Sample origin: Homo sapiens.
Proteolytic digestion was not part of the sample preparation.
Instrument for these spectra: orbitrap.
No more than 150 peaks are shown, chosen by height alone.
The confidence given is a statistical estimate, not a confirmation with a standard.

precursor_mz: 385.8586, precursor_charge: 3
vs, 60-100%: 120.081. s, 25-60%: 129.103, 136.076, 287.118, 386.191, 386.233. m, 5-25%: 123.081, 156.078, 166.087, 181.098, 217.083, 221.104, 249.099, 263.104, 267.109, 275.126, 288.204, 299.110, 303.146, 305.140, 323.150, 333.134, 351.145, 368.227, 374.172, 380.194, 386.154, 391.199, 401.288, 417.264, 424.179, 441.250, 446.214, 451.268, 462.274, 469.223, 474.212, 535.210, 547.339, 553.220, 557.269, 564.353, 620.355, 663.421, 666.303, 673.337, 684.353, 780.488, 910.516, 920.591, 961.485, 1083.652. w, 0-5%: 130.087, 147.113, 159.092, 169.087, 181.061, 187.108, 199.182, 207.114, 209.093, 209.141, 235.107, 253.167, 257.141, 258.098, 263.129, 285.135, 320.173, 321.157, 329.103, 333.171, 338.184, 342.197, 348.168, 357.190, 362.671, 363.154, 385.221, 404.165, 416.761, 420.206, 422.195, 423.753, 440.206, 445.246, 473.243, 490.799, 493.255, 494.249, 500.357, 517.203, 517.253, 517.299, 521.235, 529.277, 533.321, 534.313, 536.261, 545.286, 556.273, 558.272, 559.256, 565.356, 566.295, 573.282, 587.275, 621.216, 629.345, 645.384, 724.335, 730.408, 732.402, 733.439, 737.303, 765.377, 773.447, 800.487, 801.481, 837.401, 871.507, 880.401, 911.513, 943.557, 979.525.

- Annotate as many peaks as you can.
  m/z 287.12: y2 +HM
m/z 424.18: y3 +H
m/z 553.22: y4 +E
m/z 666.30: y5 +L
m/z 765.38: y6 +V
m/z 880.40: y7 +D
m/z 391.20: b3 +KFD
m/z 732.40: b6 +VLE
m/z 535.21: y4-H2O
m/z 374.17: b3-NH3
m/z 473.24: b4-NH3
m/z 380.19: internal-LEH
m/z 517.25: internal-LEHH
m/z 120.08: F immonium

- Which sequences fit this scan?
  KFDVLEHHM
Confidence in the match: almost certain

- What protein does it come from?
  Ras-GEF domain-containing family member 1A (RASGEF1A, Q8N9B8), residues 339 to 347.

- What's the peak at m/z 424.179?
  Ion y3 is the peak at m/z 424.179: the last 3 residues (HHM), charge 1+.

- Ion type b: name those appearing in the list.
  b3 and b6.

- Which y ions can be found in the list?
  y2, y3, y4, y5, y6 and y7.